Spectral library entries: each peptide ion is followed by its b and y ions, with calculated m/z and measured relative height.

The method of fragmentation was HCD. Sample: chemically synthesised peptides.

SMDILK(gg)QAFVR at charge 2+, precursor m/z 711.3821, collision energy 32
175.119 2199 [y1] | 219.080 1999 [b2] | 274.187 1300 [y2] | 334.107 9901 [b3] | 421.256 2800 [y3] |
431.748 400 [y6++] | 447.191 2900 [b4] | 488.290 1400 [y7++] | 492.293 3401 [y4] | 544.832 800 [y8++] |
560.275 800 [b5] | 602.346 700 [y9++] | 620.352 7099 [y5] | 802.413 700 [b6] | 862.489 9999 [y6] |
975.573 9198 [y7] | 1088.657 2099 [y8] | 1203.684 3601 [y9]

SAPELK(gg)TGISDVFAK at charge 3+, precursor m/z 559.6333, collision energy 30
147.113 900 [y1] | 159.076 3300 [b2] | 218.150 1200 [y2] | 333.676 700 [y6++] | 365.218 1700 [y3] |
370.701 800 [b6++] | 385.172 200 [b4] | 390.219 300 [y7++] | 418.729 300 [y8++] | 464.287 1800 [y4] |
469.253 1200 [y9++] | 498.256 200 [b5] | 579.314 1800 [y5] | 590.322 900 [y10++] | 646.864 1300 [y11++] |
666.346 9999 [y6] | 711.385 300 [y12++] | 740.394 1700 [b6] | 759.912 9799 [y13++] | 779.430 1400 [y7] |
836.451 2700 [y8] | 898.463 100 [b8] | 937.499 2300 [y9] | 1179.637 400 [y10] | 1292.721 200 [y11]

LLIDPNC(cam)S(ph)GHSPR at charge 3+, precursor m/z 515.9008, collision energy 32
175.119 800 [y1] | 227.175 4499 [b2] | 272.172 1999 [y2] | 359.204 1500 [y3] | 440.660 200 [y7++] |
455.286 100 [b4] | 496.263 400 [y4] | 546.208 9999 [y9++] | 553.284 1000 [y5] | 603.721 1800 [y10++] |
660.264 600 [y11++] | 716.806 300 [y12++] | 720.282 300 [y6] | 880.313 500 [y7] | 993.411 900 [b8] |
1091.409 700 [y9] | 1206.436 100 [y10]

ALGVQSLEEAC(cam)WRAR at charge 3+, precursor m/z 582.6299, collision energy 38
175.119 2099 [y1] | 185.128 3401 [b2] | 242.150 3000 [b3] | 246.156 700 [y2] | 341.218 200 [b4] |
402.257 200 [y3] | 410.206 1400 [y6++] | 474.727 1600 [y7++] | 539.248 1100 [y8++] | 588.336 200 [y4] |
595.790 1600 [y9++] | 639.306 5400 [y10++] | 703.336 4899 [y11++] | 748.367 300 [y5] | 752.870 1100 [y12++] |
781.381 9999 [y13++] | 819.404 400 [y6] | 837.923 400 [y14++] | 948.447 400 [y7] | 1077.489 500 [y8] |
1277.606 300 [y10] | 1405.664 200 [y11]

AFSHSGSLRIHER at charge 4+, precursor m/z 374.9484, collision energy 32
175.119 2600 [y1] | 219.113 100 [b2] | 221.114 100 [y3++] | 304.162 400 [y2] | 397.883 2600 [y10+++] |
398.544 600 [b11+++] | 412.248 200 [y6++] | 426.894 900 [y11+++] | 441.220 600 [y3] | 455.764 200 [y7++] |
475.916 200 [y12+++] | 484.275 2500 [y8++] | 527.791 9999 [y9++] | 528.783 1800 [b10++] | 554.305 800 [y4] |
596.321 1600 [y10++] | 597.312 400 [b11++] | 639.837 1200 [y11++]

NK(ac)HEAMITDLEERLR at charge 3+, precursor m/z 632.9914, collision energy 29
175.119 600 [y1] | 222.656 600 [y3++] | 285.156 2300 [b2] | 287.177 800 [y4++] | 288.203 100 [y2] |
408.240 3100 [y6++] | 422.215 800 [b3] | 516.278 200 [y8++] | 551.257 500 [b4] | 572.820 400 [y9++] |
573.347 300 [y4] | 622.294 900 [b5] | 638.340 800 [y10++] | 673.858 3300 [y11++] | 702.389 100 [y5] |
738.380 5800 [y12++] | 753.335 400 [b6] | 806.909 9999 [y13++] | 815.473 500 [y6] | 866.419 200 [b7] |
891.962 200 [y14++] | 1082.494 300 [b9]

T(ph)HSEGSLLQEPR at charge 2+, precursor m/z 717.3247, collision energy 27
175.119 300 [y1] | 272.172 6699 [y2] | 319.080 1999 [b2] | 401.214 1500 [y3] | 406.112 400 [b3] |
529.273 1800 [y4] | 535.155 300 [b4] | 626.818 3899 [y11++] | 642.357 2600 [y5] | 755.441 1400 [y6] |
842.473 1500 [y7] | 899.495 4499 [y8] | 1028.537 5297 [y9] | 1033.435 400 [b9] | 1115.569 9999 [y10] |
1162.478 800 [b10]

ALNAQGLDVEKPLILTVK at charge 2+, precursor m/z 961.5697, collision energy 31
147.113 3300 [y1] | 185.128 3601 [b2] | 246.181 2900 [y2] | 299.171 9999 [b3] | 347.229 4099 [y3] |
370.208 6801 [b4] | 460.313 4099 [y4] | 498.267 1500 [b5] | 555.289 1600 [b6] | 573.397 1600 [y5] |
627.887 500 [y11++] | 668.373 900 [b7] | 684.429 300 [y12++] | 712.940 1300 [y13++] | 731.917 500 [b14++] |
776.969 1100 [y14++] | 783.400 900 [b8] | 783.534 8300 [y7] | 812.488 2199 [y15++] | 869.509 1899 [y16++] |
882.468 600 [b9] | 911.629 2700 [y8] | 926.051 700 [y17++] | 1011.511 900 [b10] | 1040.671 3501 [y9] |
1139.740 2600 [y10] | 1254.767 5200 [y11] | 1367.851 1600 [y12] | 1424.872 6298 [y13] | 1462.826 500 [b14] |
1552.931 1100 [y14] | 1623.968 800 [y15]

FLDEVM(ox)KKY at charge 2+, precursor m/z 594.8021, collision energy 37
182.081 4482 [y1] | 261.160 8446 [b2] | 293.157 1379 [y4++] | 310.176 9652 [y2] | 376.187 5688 [b3] |
407.212 862 [y6++] | 438.271 9999 [y3] | 464.726 2241 [y7++] | 505.229 1897 [b4] | 585.307 5517 [y4] |
684.375 5000 [y5] | 813.417 2759 [y6] | 928.444 8964 [y7] | 1041.529 1551 [y8]

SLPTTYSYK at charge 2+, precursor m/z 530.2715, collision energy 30
147.113 400 [y1] | 201.123 1400 [b2] | 310.176 200 [y2] | 397.208 500 [y3] | 430.213 9999 [y7++] |
560.271 600 [y4] | 661.319 2099 [y5] | 762.367 2900 [y6] | 859.420 6298 [y7]

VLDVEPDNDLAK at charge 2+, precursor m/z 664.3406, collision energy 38
147.113 1200 [y1] | 213.160 5000 [b2] | 218.150 1800 [y2] | 328.187 9799 [b3] | 331.234 2099 [y3] |
338.169 100 [y6++] | 386.695 600 [y7++] | 427.255 200 [b4] | 446.261 1400 [y4] | 560.304 3100 [y5] |
675.331 1200 [y6] | 772.384 9999 [y7] | 901.426 1500 [y8] | 1000.495 800 [y9] | 1115.521 1600 [y10] |
1228.606 200 [y11]

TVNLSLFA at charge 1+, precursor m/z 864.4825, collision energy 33
201.123 3401 [b2] | 237.123 1200 [y2] | 315.166 9999 [b3] | 428.250 2600 [b4] | 515.282 1200 [b5] |
628.366 600 [b6]

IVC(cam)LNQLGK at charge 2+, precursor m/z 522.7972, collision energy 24
147.113 100 [y1] | 204.134 700 [y2] | 213.160 3000 [b2] | 317.218 300 [y3] | 373.190 1000 [b3] |
416.721 2300 [y7++] | 445.277 100 [y4] | 466.255 1100 [y8++] | 559.320 1100 [y5] | 672.404 1800 [y6] |
728.376 100 [b6] | 832.435 9999 [y7] | 841.460 200 [b7] | 931.503 1400 [y8]